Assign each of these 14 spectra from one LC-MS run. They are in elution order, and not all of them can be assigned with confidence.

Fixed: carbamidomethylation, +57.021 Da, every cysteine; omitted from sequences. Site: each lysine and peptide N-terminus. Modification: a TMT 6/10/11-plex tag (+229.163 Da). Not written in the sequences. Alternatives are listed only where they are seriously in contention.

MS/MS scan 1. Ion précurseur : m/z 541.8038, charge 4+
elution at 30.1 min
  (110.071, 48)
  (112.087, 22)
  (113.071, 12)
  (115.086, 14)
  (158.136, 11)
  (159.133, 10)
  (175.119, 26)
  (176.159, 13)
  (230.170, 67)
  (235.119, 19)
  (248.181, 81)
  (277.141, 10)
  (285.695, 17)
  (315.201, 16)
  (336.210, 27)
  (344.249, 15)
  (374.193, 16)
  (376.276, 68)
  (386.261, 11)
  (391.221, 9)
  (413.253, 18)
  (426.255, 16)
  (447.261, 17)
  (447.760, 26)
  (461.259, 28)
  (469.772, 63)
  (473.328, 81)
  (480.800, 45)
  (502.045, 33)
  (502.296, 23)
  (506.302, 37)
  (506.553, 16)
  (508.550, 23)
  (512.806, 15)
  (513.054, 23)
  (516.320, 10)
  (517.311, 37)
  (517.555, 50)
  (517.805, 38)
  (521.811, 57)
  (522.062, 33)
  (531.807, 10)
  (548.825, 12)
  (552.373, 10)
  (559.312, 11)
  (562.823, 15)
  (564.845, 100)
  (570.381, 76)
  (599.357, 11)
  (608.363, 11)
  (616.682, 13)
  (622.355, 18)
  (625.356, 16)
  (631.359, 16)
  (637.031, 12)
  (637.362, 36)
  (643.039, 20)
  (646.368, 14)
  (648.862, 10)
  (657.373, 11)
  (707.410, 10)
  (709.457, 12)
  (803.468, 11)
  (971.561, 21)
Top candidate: RERPTS[Phospho]PAPHRPPK, leaning; alternatively RERPT[Phospho]SPAPHRPPK, doubtful
Localization is not certain.
Fragment matches, taking the likeliest candidate: 376.276 (y1) | 473.328 (y2) | 570.381 (y3) | 285.695 (y3++) | 480.800 (y6++) | 516.320 (y7++) | 564.845 (y8++) | 336.210 (b3++) | 552.373 (y3-H2O) | 709.457 (y4-NH3) | 599.357 (y9-H3PO4++) | 426.255 (b5-H2O++) | 469.772 (b6-H3PO4++) | 517.311 (precursor-H3PO4++++) | 391.221 (int(PHR)) | 559.312 (int(PAPHR)) | 110.071 (Imm-H) | 112.087 (Imm-R-NH3) | 230.170 (tag ion)

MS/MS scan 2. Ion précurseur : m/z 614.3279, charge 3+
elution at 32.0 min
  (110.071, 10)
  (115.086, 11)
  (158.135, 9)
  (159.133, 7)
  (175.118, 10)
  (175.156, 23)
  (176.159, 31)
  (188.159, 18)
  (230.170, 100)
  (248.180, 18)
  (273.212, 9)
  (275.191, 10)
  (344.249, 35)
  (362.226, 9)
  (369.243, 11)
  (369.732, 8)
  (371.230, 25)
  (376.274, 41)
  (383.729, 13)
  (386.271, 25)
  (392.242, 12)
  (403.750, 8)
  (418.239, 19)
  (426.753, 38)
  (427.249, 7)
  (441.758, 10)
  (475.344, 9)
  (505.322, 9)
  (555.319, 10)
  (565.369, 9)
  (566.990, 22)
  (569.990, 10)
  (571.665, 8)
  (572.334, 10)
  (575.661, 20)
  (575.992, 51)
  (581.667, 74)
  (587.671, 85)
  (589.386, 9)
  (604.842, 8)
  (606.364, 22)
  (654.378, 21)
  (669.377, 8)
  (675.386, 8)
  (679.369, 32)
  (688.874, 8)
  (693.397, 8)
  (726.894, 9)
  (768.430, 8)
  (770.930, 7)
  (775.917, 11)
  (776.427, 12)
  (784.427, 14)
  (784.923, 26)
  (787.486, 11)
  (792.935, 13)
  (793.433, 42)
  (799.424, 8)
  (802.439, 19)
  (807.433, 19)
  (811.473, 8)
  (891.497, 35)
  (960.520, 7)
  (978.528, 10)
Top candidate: RPSGRS[Phospho]PTSTEK, confident
Intensity explained: 36%
Fragment matches: 376.274 (y1) | 505.322 (y2) | 606.364 (y3) | 693.397 (y4) | 891.497 (y6) | 386.271 (b1) | 392.242 (b5++) | 675.386 (y4-H2O) | 776.427 (y5-H2O) | 960.520 (y7-H3PO4) | 679.369 (y11-H3PO4++) | 383.729 (b5-NH3++) | 426.753 (b6-H3PO4++) | 581.667 (precursor-H3PO4+++) | 230.170 (tag ion)

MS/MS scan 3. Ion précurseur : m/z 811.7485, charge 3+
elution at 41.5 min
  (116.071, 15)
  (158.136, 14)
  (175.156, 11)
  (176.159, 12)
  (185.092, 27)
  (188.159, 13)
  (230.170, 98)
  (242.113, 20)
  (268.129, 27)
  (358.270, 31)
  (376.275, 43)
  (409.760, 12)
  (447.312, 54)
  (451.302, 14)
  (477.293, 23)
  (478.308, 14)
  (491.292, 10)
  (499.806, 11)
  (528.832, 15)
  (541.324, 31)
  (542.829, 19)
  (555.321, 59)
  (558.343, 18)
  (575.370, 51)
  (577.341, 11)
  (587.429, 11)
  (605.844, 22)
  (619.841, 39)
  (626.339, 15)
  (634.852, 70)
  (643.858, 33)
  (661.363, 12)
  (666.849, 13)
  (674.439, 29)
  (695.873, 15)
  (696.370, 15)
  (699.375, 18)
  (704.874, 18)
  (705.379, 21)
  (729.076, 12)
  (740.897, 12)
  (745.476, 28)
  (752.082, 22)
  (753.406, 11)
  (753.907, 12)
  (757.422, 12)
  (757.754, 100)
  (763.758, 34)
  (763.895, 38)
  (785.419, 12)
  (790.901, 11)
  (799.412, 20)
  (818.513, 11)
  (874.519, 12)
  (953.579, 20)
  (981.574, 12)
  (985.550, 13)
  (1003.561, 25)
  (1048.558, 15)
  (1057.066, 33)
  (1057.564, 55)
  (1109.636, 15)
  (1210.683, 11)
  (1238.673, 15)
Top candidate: RKM[Oxidation]EES[Phospho]DEEAVQAK, confident
Intensity explained: 25%
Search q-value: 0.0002
Fragment matches: 376.275 (y1) | 447.312 (y2) | 575.370 (y3) | 674.439 (y4) | 745.476 (y5) | 874.519 (y6) | 1003.561 (y7) | 558.343 (y3-NH3) | 985.550 (y7-H2O) | 666.849 (b7-H3PO4++) | 230.170 (tag ion)

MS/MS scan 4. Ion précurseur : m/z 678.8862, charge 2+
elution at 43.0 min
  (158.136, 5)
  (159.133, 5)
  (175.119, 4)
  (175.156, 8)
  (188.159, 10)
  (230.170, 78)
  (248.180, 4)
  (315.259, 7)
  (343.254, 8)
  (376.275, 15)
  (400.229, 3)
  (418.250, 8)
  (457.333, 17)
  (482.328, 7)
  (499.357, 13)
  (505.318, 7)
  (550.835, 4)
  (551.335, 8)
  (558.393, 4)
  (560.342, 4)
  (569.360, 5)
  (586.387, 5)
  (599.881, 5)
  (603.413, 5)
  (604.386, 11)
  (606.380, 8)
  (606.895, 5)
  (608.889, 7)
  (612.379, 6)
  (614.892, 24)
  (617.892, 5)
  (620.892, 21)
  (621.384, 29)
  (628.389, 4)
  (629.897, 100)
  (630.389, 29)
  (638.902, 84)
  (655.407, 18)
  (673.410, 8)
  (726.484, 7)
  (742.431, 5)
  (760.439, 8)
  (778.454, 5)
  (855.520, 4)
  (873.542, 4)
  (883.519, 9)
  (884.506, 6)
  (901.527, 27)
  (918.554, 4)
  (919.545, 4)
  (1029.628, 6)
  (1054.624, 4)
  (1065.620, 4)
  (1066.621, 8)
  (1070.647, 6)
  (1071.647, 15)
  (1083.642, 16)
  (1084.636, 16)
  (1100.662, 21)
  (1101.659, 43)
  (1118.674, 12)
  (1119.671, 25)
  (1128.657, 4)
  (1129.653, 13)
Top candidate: IRSS[Phospho]VEK, confident
Intensity explained: 34%
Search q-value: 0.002
Fragment matches: 376.275 (y1) | 505.318 (y2) | 604.386 (y3) | 343.254 (b1) | 499.357 (b2) | 586.387 (b3) | 673.410 (y4-H3PO4) | 760.439 (y5-H3PO4) | 482.328 (b2-NH3) | 569.360 (b3-NH3) | 655.407 (b4-H3PO4) | 883.519 (b6-H3PO4) | 315.259 (a1) | 558.393 (a3) | 629.897 (precursor-H3PO4++) | 230.170 (tag ion)

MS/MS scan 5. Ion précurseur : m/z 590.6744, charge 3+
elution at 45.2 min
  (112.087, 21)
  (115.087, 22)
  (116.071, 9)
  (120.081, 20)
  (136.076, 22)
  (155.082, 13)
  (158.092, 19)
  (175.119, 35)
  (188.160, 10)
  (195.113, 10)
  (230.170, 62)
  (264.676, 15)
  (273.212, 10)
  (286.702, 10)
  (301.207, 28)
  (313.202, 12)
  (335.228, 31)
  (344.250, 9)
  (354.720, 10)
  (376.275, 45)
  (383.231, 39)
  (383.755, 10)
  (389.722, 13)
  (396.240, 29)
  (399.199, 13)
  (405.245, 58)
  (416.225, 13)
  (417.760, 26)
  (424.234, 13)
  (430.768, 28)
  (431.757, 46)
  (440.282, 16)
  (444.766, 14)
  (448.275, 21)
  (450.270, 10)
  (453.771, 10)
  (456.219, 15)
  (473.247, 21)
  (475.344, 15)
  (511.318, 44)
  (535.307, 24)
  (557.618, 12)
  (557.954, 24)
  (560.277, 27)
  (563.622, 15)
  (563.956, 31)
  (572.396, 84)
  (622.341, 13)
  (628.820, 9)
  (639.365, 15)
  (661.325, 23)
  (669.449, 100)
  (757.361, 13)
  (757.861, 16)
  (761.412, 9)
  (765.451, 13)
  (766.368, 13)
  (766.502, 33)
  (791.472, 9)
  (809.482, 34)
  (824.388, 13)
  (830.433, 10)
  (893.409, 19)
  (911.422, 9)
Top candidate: RAAPT[Phospho]TPPPPVK, tentative; alternatively RAAPTT[Phospho]PPPPVK, tentative
Localization is not certain.
Fragment matches, taking the likeliest candidate: 376.275 (y1) | 475.344 (y2) | 572.396 (y3) | 286.702 (y3++) | 669.449 (y4) | 335.228 (y4++) | 766.502 (y5) | 383.755 (y5++) | 264.676 (b3++) | 313.202 (b4++) | 440.282 (b2-NH3) | 511.318 (b3-NH3) | 354.720 (b5-H3PO4++) | 809.482 (b6-H3PO4) | 405.245 (b6-H3PO4++) | 453.771 (b7-H3PO4++) | 112.087 (Imm-R-NH3) | 230.170 (tag ion)

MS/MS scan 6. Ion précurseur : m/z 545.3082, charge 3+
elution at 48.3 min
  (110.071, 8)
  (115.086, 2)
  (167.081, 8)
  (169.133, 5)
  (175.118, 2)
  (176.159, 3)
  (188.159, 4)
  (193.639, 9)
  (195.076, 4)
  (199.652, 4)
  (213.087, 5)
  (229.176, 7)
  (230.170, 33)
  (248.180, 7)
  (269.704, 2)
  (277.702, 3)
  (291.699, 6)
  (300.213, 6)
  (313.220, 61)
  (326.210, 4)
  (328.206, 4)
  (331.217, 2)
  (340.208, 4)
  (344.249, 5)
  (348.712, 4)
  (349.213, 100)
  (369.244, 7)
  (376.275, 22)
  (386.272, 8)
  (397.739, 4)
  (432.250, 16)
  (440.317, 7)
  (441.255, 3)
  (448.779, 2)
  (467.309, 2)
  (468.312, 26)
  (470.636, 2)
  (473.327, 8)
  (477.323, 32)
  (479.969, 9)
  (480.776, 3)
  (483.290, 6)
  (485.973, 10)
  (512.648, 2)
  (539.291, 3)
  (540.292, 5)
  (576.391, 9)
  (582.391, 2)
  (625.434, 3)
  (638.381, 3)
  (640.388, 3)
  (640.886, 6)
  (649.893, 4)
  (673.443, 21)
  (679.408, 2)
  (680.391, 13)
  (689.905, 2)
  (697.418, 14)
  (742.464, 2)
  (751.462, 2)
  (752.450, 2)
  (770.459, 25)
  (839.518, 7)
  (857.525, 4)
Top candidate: RVPDPS[Phospho]PVTK, confident
Intensity explained: 56%
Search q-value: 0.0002
Fragment matches: 376.275 (y1) | 477.323 (y2) | 576.391 (y3) | 673.443 (y4) | 386.272 (b1) | 193.639 (b1++) | 582.391 (b3) | 291.699 (b3++) | 697.418 (b4) | 349.213 (b4++) | 397.739 (b5++) | 742.464 (y5-H3PO4) | 839.518 (y6-H3PO4) | 468.312 (b2-NH3) | 679.408 (b4-H2O) | 680.391 (b4-NH3) | 340.208 (b4-H2O++) | 432.250 (b6-H3PO4++) | 480.776 (b7-H3PO4++) | 512.648 (precursor-H3PO4+++) | 213.087 (int(PD)) | 230.170 (tag ion)

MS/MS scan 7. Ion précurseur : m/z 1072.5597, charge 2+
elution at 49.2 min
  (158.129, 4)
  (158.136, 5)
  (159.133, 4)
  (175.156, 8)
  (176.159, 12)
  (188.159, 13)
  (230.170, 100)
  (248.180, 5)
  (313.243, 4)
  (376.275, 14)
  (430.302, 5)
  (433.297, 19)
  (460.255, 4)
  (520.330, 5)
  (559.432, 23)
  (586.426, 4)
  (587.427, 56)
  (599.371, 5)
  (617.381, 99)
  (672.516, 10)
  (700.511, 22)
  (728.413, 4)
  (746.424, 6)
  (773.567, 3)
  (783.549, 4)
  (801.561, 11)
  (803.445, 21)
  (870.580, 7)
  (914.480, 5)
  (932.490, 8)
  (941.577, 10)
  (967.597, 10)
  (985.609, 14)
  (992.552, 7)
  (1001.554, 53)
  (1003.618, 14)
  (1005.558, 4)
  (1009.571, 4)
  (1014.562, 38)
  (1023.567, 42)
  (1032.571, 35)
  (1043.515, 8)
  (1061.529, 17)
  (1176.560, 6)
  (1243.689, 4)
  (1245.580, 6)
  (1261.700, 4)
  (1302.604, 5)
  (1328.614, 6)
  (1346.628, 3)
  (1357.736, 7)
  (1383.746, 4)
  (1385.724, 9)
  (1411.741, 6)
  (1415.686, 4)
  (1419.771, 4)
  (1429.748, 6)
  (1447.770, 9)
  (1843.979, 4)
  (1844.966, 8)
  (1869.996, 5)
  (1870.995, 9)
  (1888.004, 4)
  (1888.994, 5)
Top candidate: KLTS[Phospho]DEEGEPSGK, confident
Intensity explained: 61%
Fragment matches: 376.275 (y1) | 433.297 (y2) | 520.330 (y3) | 617.381 (y4) | 746.424 (y5) | 803.445 (y6) | 932.490 (y7) | 1061.529 (y8) | 1176.560 (y9) | 587.427 (b1) | 700.511 (b2) | 801.561 (b3) | 599.371 (y4-H2O) | 728.413 (y5-H2O) | 914.480 (y7-H2O) | 1043.515 (y8-H2O) | 1245.580 (y10-H3PO4) | 1346.628 (y11-H3PO4) | 783.549 (b3-H2O) | 870.580 (b4-H3PO4) | 985.609 (b5-H3PO4) | 1243.689 (b7-H3PO4) | 1429.748 (b9-H3PO4) | 559.432 (a1) | 672.516 (a2) | 773.567 (a3) | 1023.567 (precursor-H3PO4++) | 230.170 (tag ion)

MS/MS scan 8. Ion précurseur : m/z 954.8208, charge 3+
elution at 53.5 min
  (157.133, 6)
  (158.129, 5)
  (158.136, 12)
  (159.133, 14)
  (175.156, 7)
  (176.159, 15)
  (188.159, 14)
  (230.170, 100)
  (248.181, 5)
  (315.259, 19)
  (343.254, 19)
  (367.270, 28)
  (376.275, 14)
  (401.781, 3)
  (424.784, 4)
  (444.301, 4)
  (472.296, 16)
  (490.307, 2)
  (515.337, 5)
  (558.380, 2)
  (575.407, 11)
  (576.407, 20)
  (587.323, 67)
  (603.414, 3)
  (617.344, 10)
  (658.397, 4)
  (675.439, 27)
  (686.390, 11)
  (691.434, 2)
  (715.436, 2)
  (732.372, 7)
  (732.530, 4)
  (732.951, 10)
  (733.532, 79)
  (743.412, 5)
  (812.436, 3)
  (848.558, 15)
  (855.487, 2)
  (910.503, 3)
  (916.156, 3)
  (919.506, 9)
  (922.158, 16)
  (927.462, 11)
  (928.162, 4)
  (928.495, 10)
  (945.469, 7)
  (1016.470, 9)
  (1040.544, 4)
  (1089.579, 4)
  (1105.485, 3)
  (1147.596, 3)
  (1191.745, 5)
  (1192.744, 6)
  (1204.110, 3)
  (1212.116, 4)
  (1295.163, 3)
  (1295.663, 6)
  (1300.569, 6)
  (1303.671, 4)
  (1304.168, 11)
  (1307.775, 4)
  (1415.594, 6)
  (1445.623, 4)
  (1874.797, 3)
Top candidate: IEDVGS[Phospho]DEEDDSGKDKK, confident
Intensity explained: 69%
Fragment matches: 376.275 (y1) | 733.532 (y2) | 367.270 (y2++) | 848.558 (y3) | 424.784 (y3++) | 603.414 (y4++) | 675.439 (y6++) | 732.951 (y7++) | 919.506 (y10++) | 343.254 (b1) | 472.296 (b2) | 587.323 (b3) | 686.390 (b4) | 743.412 (b5) | 910.503 (y10-H2O++) | 1089.579 (y14-H3PO4++) | 812.436 (b6-H3PO4) | 927.462 (b7-H3PO4) | 1300.569 (b10-H3PO4) | 1415.594 (b11-H3PO4) | 1016.470 (b15-H3PO4++) | 315.259 (a1) | 444.301 (a2) | 658.397 (a4) | 922.158 (precursor-H3PO4+++) | 617.344 (int(DSGK)) | 230.170 (tag ion)

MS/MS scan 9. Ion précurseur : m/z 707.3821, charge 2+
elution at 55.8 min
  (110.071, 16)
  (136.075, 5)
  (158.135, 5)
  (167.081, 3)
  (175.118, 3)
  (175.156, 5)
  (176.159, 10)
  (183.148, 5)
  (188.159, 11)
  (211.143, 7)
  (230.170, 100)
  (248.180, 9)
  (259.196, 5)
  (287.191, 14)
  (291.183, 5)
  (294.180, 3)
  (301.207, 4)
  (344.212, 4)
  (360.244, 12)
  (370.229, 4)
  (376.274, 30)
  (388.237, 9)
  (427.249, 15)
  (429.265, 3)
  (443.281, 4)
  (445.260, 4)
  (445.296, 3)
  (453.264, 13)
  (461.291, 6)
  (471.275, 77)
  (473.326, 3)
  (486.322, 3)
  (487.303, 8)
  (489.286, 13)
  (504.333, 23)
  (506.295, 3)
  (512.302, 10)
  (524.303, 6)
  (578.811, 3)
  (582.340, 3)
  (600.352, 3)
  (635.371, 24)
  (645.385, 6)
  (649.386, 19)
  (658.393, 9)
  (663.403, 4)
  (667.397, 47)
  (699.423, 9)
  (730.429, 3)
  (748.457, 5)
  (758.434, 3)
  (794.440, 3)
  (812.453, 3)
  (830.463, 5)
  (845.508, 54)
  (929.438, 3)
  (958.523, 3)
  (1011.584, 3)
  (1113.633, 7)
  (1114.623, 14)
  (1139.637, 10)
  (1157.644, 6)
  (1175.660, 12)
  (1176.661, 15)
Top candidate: GTT[Phospho]PLMQK, confident
Intensity explained: 52%
Fragment matches: 376.274 (y1) | 504.333 (y2) | 635.371 (y3) | 748.457 (y4) | 845.508 (y5) | 287.191 (b1) | 388.237 (b2) | 486.322 (y2-H2O) | 487.303 (y2-NH3) | 370.229 (b2-H2O) | 471.275 (b3-H3PO4) | 812.453 (b6-H3PO4) | 259.196 (a1) | 360.244 (a2) | 658.393 (precursor-H3PO4++) | 230.170 (tag ion)

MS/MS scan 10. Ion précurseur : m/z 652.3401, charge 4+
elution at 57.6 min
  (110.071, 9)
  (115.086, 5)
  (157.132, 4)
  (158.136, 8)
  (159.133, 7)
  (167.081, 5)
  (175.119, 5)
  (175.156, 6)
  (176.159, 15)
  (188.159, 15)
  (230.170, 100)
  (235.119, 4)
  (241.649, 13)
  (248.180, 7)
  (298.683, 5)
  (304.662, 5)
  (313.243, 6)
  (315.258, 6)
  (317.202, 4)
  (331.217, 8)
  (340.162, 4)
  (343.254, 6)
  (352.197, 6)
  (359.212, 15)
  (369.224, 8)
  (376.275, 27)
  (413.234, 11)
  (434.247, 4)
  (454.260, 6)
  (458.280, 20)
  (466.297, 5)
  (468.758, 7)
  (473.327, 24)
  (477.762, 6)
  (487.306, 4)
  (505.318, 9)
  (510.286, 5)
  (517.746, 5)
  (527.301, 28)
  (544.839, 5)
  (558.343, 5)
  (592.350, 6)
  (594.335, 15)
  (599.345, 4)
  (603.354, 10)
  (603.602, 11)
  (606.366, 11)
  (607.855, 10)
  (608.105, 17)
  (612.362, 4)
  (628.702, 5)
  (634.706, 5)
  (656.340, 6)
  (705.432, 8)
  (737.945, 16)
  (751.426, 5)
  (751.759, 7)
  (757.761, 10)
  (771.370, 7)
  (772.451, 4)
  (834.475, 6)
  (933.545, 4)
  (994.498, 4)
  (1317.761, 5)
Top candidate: LDS[Phospho]PSRS[Phospho]PSKVEVTEK, fairly confident
Intensity explained: 41%
Fragment matches: 376.275 (y1) | 505.318 (y2) | 606.366 (y3) | 705.432 (y4) | 834.475 (y5) | 933.545 (y6) | 737.945 (y9++) | 343.254 (b1) | 458.280 (b2) | 487.306 (y2-H2O) | 772.451 (y10-H3PO4++) | 527.301 (b3-H3PO4) | 434.247 (b6-H3PO4++) | 517.746 (b7-H3PO4++) | 315.258 (a1) | 230.170 (tag ion)

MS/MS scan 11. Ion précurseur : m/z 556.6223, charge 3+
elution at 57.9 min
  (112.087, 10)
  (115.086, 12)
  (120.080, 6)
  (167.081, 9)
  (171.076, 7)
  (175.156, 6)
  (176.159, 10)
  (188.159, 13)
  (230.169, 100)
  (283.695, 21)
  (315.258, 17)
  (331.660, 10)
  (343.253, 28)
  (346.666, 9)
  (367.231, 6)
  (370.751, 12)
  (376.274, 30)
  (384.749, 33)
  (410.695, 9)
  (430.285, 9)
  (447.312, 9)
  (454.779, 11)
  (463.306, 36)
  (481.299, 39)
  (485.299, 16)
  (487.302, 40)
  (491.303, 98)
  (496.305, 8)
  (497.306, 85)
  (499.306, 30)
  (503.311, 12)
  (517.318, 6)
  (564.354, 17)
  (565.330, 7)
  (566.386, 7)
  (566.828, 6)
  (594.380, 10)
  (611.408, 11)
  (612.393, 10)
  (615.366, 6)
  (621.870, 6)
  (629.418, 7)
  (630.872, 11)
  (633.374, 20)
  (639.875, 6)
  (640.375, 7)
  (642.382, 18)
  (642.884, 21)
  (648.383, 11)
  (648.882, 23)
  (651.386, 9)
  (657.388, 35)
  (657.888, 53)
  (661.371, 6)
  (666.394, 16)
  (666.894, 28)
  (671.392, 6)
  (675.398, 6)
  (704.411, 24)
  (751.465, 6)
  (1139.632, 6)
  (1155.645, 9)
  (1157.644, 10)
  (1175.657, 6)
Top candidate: LSS[Phospho]LRAS[Phospho]TSK, fairly confident
Intensity explained: 35%
Fragment matches: 376.274 (y1) | 463.306 (y2) | 564.354 (y3) | 343.253 (b1) | 430.285 (b2) | 633.374 (y4-H3PO4) | 704.411 (y5-H3PO4) | 487.302 (y7-H3PO4++) | 499.306 (b3-H3PO4) | 612.393 (b4-H3PO4) | 384.749 (b5-H3PO4++) | 315.258 (a1) | 112.087 (Imm-R-NH3) | 230.169 (tag ion)

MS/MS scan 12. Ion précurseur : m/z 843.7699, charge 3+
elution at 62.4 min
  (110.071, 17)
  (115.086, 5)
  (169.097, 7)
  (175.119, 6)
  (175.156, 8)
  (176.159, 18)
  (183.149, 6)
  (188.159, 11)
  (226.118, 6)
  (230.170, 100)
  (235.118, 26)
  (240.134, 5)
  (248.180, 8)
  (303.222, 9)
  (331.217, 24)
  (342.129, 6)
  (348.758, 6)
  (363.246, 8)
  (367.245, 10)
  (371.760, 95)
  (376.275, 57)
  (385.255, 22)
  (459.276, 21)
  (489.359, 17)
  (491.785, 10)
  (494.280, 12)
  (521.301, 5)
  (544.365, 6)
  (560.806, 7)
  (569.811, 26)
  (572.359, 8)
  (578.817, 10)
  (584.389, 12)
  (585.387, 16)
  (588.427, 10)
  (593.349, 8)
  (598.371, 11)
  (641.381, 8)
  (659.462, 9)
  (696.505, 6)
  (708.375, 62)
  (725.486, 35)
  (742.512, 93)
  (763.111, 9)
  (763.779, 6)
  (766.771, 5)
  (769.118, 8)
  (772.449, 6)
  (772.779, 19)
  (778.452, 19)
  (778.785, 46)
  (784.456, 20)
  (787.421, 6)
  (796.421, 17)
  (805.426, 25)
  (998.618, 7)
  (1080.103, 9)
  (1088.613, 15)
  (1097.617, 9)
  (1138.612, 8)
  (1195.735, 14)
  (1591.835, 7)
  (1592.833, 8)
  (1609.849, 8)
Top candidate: TQLS[Phospho]QGRSS[Phospho]PQLDPLRK, leaning; alternatively TQLS[Phospho]QGRS[Phospho]SPQLDPLRK, doubtful
Localization is not certain.
Fragment matches, taking the likeliest candidate: 376.275 (y1) | 742.512 (y4) | 371.760 (y4++) | 1195.735 (y8) | 598.371 (y8++) | 331.217 (b1) | 459.276 (b2) | 572.359 (b3) | 725.486 (y4-NH3) | 363.246 (y4-NH3++) | 641.381 (b4-H3PO4) | 491.785 (b7-H3PO4++) | 303.222 (a1) | 544.365 (a3) | 367.245 (int(PLR)) | 230.170 (tag ion)

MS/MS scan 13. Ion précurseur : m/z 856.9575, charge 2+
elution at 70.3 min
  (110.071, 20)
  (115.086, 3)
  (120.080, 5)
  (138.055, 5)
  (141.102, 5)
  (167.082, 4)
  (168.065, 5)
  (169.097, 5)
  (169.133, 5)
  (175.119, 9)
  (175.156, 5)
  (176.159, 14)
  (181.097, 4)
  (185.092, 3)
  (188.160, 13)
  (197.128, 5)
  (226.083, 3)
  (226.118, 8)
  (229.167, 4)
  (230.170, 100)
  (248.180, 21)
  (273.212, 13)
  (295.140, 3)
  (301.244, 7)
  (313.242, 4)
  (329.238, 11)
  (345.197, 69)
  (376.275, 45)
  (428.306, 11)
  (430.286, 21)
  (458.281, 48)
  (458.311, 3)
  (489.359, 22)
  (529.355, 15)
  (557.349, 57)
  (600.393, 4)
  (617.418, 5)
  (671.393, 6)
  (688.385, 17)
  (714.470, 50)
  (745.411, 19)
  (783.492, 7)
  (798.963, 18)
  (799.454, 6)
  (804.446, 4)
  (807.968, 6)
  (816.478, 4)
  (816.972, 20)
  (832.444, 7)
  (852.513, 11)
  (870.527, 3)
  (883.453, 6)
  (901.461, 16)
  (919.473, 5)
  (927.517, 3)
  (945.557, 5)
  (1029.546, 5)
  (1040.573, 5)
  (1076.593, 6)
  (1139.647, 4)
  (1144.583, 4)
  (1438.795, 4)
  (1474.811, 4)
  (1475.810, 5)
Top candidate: DLVMGSS[Phospho]PQLK, confident
Intensity explained: 63%
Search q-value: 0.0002
Fragment matches: 376.275 (y1) | 489.359 (y2) | 617.418 (y3) | 714.470 (y4) | 345.197 (b1) | 458.281 (b2) | 557.349 (b3) | 688.385 (b4) | 745.411 (b5) | 832.444 (b6) | 600.393 (y3-NH3) | 783.492 (y5-H3PO4) | 870.527 (y6-H3PO4) | 901.461 (b7-H3PO4) | 430.286 (a2) | 529.355 (a3) | 804.446 (a6) | 807.968 (precursor-H3PO4++) | 226.118 (int(PQ)) | 230.170 (tag ion)

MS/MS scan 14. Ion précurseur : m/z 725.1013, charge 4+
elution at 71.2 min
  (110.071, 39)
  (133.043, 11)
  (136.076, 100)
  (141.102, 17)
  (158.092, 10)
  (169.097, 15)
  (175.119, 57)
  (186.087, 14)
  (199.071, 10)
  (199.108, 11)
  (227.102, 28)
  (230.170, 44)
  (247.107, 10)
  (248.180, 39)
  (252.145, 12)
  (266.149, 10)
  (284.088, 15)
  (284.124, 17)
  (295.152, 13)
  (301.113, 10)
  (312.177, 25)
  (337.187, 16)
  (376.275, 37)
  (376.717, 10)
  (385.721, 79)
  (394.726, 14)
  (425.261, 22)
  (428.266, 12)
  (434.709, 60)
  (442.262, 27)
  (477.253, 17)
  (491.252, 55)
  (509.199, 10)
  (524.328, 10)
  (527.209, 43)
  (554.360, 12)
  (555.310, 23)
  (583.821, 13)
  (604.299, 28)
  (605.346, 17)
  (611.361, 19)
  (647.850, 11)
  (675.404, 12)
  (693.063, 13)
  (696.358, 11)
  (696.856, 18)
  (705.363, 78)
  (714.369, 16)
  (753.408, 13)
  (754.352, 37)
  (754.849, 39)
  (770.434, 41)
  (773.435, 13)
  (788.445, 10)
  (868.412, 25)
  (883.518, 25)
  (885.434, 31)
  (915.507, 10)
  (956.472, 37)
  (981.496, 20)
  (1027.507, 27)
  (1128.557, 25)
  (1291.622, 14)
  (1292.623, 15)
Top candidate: RVS[Phospho]TDLPEGQDVYTAACNSVIHR, leaning; alternatively RVST[Phospho]DLPEGQDVYTAACNSVIHR, doubtful
Localization is not certain.
Fragment matches, taking the likeliest candidate: 175.119 (y1) | 312.177 (y2) | 425.261 (y3) | 524.328 (y4) | 611.361 (y5) | 885.434 (y7) | 956.472 (y8) | 1027.507 (y9) | 1128.557 (y10) | 1291.622 (y11) | 868.412 (b5) | 434.709 (b5++) | 981.496 (b6) | 491.252 (b6++) | 604.299 (b8++) | 754.352 (b11++) | 158.092 (y1-NH3) | 295.152 (y2-NH3) | 554.360 (b3-H3PO4) | 770.434 (b5-H3PO4) | 385.721 (b5-H3PO4++) | 883.518 (b6-H3PO4) | 442.262 (b6-H3PO4++) | 555.310 (b8-H3PO4++) | 583.821 (b9-H3PO4++) | 647.850 (b10-H3PO4++) | 705.363 (b11-H3PO4++) | 186.087 (int(GQ)) | 199.108 (int(PE-CO)) | 227.102 (int(PE)) | 284.124 (int(PEG)) | 301.113 (int(GQD)) | 527.209 (int(PEGQD)) | 110.071 (Imm-H) | 133.043 (Imm-C(cam)) | 136.076 (Imm-Y) | 230.170 (tag ion) | 754.849 (b11++ M+1) | 1292.623 (y11 M+1)

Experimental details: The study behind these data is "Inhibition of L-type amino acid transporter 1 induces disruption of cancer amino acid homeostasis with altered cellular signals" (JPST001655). organism=Homo sapiens. Conditions of this sample: material: biliary tract cancer cells; strain: KKU-213; time: 30 min; extract: Fe(III)-IMAC phosphopeptide enrichment. Digest: trypsin. What were the spectra measured on? Q Exactive.